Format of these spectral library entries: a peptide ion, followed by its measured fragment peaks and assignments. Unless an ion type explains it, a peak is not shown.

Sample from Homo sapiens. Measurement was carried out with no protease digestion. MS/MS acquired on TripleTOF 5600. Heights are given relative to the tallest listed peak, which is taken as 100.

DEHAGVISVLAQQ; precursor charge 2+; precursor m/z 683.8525
{147.0780, 27} "y_1"
{257.1220, 89} "y_2-H2O"
{258.1060, 47} "y_2-NH3"
{275.1370, 27} "y_2"
{313.1880, 23} "internal-LAQ"
{329.1390, 22} "y_3-NH3"
{382.1300, 23} "b_3"
{453.1690, 22} "b_4"
{459.2590, 24} "y_4"
{510.1940, 56} "b_5"
{581.2660, 27} "a_6"
{609.2590, 75} "b_6"
{722.3450, 26} "b_7"
{791.3650, 53} "b_8-H2O"
{809.3740, 21} "b_8"
{890.4310, 91} "b_9-H2O"
{908.4440, 22} "b_9"
{1021.5210, 100} "b_10"
{1092.5720, 38} "b_11"
{1220.6300, 39} "b_12"
Match probability: 0.99

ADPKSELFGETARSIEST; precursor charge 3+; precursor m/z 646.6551
{120.0670, 36} "y_1"
{120.0810, 46} "F immonium"
{187.0730, 16} "b_2"
{189.0860, 41} "y_2-H2O"
{207.0960, 57} "y_2"
{442.2310, 15} "internal-PKSE"
{555.3130, 43} "internal-PKSEL"
{628.2980, 16} "b_6"
{692.3530, 16} "y_6"
{741.3840, 45} "b_7"
{745.3810, 20} "b_14²⁺"
{763.3990, 41} "y_7"
{864.4520, 40} "y_8"
{888.4430, 16} "b_8"
{945.4700, 16} "b_9"
{1050.5010, 29} "y_10"
{1292.6620, 13} "y_12-H2O"
{1489.7400, 17} "b_14"
{1602.8190, 38} "b_15"
{1731.8621, 100} "b_16"
{1800.8790, 14} "b_17-H2O"
{1818.8970, 29} "b_17"
Match probability: 0.99

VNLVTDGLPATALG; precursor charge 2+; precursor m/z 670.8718
{214.1180, 100} "b_2"
{327.2010, 57} "b_3"
{387.1850, 25} "internal-TDGL"
{426.2700, 21} "b_4"
{511.2920, 19} "y_6-H2O"
{527.3190, 18} "b_5"
{529.3020, 33} "y_6"
{794.4470, 18} "b_8-H2O"
{812.4550, 36} "b_8"
{1063.5820, 22} "b_11-H2O"
{1081.6100, 40} "b_11"
{1134.6080, 18} "b_12-H2O"
{1152.6340, 22} "b_12"
{1265.7020, 24} "b_13"
Match probability: 0.99

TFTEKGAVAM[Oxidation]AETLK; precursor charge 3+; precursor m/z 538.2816
{120.0820, 29} "F immonium"
{129.1010, 52} "y_1-H2O"
{221.1280, 60} "a_2"
{249.1280, 36} "b_2"
{361.2380, 11} "y_3"
{453.2350, 12} "b_9²⁺"
{561.3220, 32} "y_5"
{708.3690, 26} "y_6"
{735.3700, 31} "b_7"
{779.3920, 19} "y_7"
{878.4680, 11} "y_8"
{942.5290, 18} "y_10-CH4SO"
{1006.5230, 14} "y_10"
{1134.6100, 27} "y_11"
{1364.7111, 100} "y_13"
Match probability: 0.99

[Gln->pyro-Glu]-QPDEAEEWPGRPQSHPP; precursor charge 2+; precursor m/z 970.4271
{209.0910, 14} "b_2"
{213.1240, 100} "y_2"
{324.1190, 12} "b_3"
{435.1510, 5} "b_4-H2O"
{453.1630, 28} "b_4"
{506.1900, 14} "b_5-H2O"
{524.1970, 22} "b_5"
{653.2440, 8} "b_6"
{662.3310, 5} "y_6"
{782.2920, 10} "b_7"
{875.4380, 6} "y_8"
{955.4830, 5} "y_9-NH3"
{972.5090, 39} "y_9"
{1158.5760, 19} "y_10"
{1278.5560, 10} "b_11"
{1287.6090, 8} "y_11"
{1416.6810, 6} "y_12"
Match probability: 0.99

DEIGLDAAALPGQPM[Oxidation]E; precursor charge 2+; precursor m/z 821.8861
{217.0820, 8} "a_2"
{231.0980, 10} "y_2-CH4SO"
{245.0790, 20} "b_2"
{245.0960, 26} "internal-PM[Oxidation]"
{277.0870, 3} "y_2-H2O"
{283.1390, 15} "internal-PGQ"
{295.0960, 20} "y_2"
{300.1540, 3} "internal-EIG"
{328.1530, 23} "y_3-CH4SO"
{358.1620, 6} "b_3"
{374.1370, 5} "y_3-H2O"
{392.1510, 100} "y_3"
{397.1750, 5} "b_4-H2O"
{415.1810, 9} "b_4"
{502.1980, 4} "y_4-H2O"
{657.2590, 4} "y_6-NH3"
{674.2740, 43} "y_6"
{714.3330, 4} "b_7"
{723.3690, 5} "y_7-CH4SO"
{785.3580, 7} "b_8"
{787.3630, 9} "y_7"
{838.4000, 3} "b_9-H2O"
{856.4000, 13} "b_9"
{969.4940, 8} "b_10"
{1251.6340, 3} "b_13"
Match probability: 0.99